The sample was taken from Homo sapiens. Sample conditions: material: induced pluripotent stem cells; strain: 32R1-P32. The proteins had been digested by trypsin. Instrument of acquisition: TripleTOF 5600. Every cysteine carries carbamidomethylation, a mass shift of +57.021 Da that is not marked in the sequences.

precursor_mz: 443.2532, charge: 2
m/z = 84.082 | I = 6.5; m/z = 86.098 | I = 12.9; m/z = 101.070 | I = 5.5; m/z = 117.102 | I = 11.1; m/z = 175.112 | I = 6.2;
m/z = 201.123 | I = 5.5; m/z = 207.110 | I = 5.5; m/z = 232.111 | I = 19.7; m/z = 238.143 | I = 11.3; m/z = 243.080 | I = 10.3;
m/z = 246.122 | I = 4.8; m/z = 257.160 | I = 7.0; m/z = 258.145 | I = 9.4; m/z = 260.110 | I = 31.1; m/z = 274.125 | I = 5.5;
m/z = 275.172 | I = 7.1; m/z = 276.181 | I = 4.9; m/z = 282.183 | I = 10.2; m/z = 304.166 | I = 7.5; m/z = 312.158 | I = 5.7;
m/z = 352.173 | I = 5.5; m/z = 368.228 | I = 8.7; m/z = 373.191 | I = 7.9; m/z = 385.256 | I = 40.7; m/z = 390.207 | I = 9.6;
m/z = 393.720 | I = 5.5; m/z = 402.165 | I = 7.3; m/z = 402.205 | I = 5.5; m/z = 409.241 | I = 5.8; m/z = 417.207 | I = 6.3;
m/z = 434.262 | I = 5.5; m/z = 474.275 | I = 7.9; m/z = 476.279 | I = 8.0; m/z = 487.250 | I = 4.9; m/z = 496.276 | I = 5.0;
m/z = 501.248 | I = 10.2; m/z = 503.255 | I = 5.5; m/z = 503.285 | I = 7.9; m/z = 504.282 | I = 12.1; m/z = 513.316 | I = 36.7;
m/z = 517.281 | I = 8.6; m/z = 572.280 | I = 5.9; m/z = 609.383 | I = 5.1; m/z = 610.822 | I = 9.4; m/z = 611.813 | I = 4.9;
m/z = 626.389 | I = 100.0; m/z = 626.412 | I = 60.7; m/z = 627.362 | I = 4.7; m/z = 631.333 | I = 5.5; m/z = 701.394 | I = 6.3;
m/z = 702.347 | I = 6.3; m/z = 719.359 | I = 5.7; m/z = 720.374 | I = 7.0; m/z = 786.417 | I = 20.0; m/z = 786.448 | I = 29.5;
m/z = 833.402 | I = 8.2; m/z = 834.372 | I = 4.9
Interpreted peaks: 385.256: y3+ +PIR | 513.316: y4+ +Q | 257.160: y4++ | 626.389: y5+ +L | 786.417: y6+ +C | 393.720: y6++ | 260.110: b2+ +VC | 373.191: b3+ +L | 501.248: b4+ +Q | 368.228: y3-NH3+ | 609.383: y5-NH3+ | 232.111: a2+ | 86.098: immonium L/I | 101.070: immonium Q
Assignment: VCLQPIR
Conf.: probable
Lower-ranked matches: none
Error: +1.8 ppm
Intensity explained: 45%
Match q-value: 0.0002
Precursor neutral mass: 884.492 Da
Residues the ladder does not order: P5-R7